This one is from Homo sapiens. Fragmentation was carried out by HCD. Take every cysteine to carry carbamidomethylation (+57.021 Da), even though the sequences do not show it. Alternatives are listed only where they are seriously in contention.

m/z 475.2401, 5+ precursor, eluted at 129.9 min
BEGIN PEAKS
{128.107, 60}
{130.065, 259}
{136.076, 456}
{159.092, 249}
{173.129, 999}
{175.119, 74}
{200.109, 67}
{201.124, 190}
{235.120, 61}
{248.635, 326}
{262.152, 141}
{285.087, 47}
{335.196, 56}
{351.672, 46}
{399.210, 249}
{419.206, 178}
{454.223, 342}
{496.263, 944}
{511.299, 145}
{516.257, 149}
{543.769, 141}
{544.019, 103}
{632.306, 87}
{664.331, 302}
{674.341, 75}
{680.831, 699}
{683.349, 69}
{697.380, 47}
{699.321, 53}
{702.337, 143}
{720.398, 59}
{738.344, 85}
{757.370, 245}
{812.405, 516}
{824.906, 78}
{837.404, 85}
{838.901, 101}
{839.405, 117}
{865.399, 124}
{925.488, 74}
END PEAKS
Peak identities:
173.129	a2
496.263	y4
680.831	y10 2+
136.076	immonium Y
454.223	y10 3+
248.635	y4 2+
399.210	y3
159.092	immonium W
201.124	b2
419.206	FRD internal
516.257	DPFR internal
702.337	PFRDW internal
262.152	y2
865.399	PFRDWY internal
632.306	y9 2+
738.344	y11 2+
175.119	y1
200.109	y3 2+
235.120	PH internal
Best hit: SLLRGPSWDPFRDWYPHSR - 90%
PTMs: none; Error: +1.3 ppm; Intensity explained: 68%; Bond coverage: 8 of 18; Residues whose order the peaks leave open: S1-L2, L3-W8, F11-Y15